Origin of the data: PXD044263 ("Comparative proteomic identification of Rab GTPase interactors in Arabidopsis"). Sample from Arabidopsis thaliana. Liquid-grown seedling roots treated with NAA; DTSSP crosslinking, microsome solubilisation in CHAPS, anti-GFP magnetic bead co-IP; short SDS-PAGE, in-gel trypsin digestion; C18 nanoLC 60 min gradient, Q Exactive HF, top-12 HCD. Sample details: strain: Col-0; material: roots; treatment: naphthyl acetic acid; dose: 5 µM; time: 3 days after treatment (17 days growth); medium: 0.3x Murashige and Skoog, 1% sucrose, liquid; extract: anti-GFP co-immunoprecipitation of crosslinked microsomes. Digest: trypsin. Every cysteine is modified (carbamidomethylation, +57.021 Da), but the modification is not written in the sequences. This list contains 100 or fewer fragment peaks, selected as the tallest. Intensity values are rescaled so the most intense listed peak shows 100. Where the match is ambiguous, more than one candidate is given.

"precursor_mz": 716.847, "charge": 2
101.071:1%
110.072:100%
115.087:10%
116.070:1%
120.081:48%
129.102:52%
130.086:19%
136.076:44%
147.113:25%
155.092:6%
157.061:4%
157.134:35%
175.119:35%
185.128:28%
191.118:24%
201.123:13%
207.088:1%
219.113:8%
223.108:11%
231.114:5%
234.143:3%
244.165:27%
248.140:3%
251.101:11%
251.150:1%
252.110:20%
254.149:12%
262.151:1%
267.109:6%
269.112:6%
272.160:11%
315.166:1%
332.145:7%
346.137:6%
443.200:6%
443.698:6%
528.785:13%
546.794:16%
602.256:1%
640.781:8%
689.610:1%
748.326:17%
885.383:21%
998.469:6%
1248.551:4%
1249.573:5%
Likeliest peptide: ALSYLHEQCSPK (confidence 0.99)
PTMs: only the fixed ones
Formula: C62H97N17O20S
Monoisotopic mass: 1431.6816 Da
Matched intensity: 66%
Cleavages seen: 7 of 11
Neutral mass: 1431.679 Da
Order not fixed by the main ion series: A1-L2, E7-S10
Ions assigned: {"110.072": "imm H", "129.102": "y1-18", "136.076": "imm Y", "157.134": "a2", "185.128": "b2", "244.165": "y2", "147.113": "y1", "885.383": "y7", "130.086": "y1-17", "748.326": "y6", "201.123": "int. LS", "254.149": "b3-18", "272.160": "b3", "251.101": "int. SY", "223.108": "int. SY-28", "443.698": "y7^2+i", "267.109": "int. HE", "998.469": "y8", "443.200": "y7^2", "602.256": "y5-17", "101.071": "imm Q", "251.150": "int. LH"}